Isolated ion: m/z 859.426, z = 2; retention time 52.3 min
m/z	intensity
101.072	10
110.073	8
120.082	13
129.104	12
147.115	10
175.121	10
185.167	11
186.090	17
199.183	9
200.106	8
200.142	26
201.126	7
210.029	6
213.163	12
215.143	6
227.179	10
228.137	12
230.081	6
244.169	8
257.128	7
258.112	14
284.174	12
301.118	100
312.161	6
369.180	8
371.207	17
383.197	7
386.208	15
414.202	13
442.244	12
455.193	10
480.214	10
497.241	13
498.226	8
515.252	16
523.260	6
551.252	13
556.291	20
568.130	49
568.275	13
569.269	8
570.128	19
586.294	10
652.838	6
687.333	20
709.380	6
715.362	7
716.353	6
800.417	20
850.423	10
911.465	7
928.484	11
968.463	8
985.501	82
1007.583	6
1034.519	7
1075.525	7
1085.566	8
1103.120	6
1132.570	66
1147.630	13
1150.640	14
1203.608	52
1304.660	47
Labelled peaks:
* 101.072 = Imm-Q
* 110.073 = Imm-H
* 120.082 = Imm-F
* 129.104 = y1-H2O
* 147.115 = y1
* 186.090 = b2
* 215.143 = int(LT)
* 230.081 = int(ND)
* 284.174 = y2
* 301.118 = b3
* 371.207 = y3
* 386.208 = a4
* 414.202 = b4
* 442.244 = y4
* 497.241 = b5-H2O
* 498.226 = b5-NH3
* 515.252 = b5
* 556.291 = y5
* 568.275 = b6-H2O
* 569.269 = b6-NH3
* 586.294 = b6
* 652.838 = y12^2
* 687.333 = y6
* 709.380 = y13^2
* 800.417 = y7
* 850.423 = precursor-H2O^2
* 928.484 = y8
* 985.501 = y9
* 1132.570 = y10
* 1203.608 = y11
* 1304.660 = y12
Matches:
- ANDLTAFGQLMNASHK (0.90)
Bonds covered: 14 of 15; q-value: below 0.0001; Order not shown by the fragments: A1-N2

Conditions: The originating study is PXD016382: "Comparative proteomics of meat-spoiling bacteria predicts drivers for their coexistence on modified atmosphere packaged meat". Recorded for this sample: material: bacterial cells; medium: meat simulation medium; time: exponential growth phase. For digestion, trypsin was used. Fragmentation: HCD; instrument: Q Exactive HF-X.